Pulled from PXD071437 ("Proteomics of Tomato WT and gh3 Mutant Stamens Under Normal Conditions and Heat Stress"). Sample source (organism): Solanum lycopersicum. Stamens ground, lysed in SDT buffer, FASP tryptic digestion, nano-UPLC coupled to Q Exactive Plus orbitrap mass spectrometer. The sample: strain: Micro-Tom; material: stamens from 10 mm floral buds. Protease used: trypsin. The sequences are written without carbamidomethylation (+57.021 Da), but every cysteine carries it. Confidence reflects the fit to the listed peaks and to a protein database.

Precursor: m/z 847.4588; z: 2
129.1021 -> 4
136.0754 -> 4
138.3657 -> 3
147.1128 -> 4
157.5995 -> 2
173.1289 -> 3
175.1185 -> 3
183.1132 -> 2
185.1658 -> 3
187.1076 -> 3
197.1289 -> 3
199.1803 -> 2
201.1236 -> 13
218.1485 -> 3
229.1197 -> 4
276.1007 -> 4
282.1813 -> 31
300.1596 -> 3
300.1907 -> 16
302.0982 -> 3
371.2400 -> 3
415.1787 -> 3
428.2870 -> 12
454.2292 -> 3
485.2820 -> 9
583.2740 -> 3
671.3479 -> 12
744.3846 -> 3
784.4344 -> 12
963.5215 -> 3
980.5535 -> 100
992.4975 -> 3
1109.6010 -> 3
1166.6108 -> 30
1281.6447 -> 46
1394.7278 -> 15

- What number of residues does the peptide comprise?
  It has 16 residues.

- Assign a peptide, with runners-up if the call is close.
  {"LSVIDGEPVLGENPVR": "99%"}

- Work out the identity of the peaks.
  173.1289 is a2; 175.1185 is y1; 183.1132 is b2-H2O; 187.1076 is int SV; 197.1289 is int PV; 201.1236 is b2; 229.1197 is int ID; 282.1813 is b3-H2O; 300.1907 is b3; 302.0982 is int DGE; 371.2400 is y3; 485.2820 is y4; 671.3479 is y6; 784.4344 is y7; 963.5215 is y9-NH3; 980.5535 is y9; 1109.6010 is y10; 1166.6108 is y11; 1281.6447 is y12; 1394.7278 is y13

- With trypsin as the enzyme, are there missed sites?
  No missed sites.

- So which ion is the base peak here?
  m/z: 980.5535 | Ion: y9 | Description: the last 9 residues (PVLGENPVR), charge 1+

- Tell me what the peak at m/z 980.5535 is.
  The signal at m/z 980.5535 is annotated y9: the last 9 residues (PVLGENPVR), charge 1+.

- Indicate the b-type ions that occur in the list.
  b2 and b3.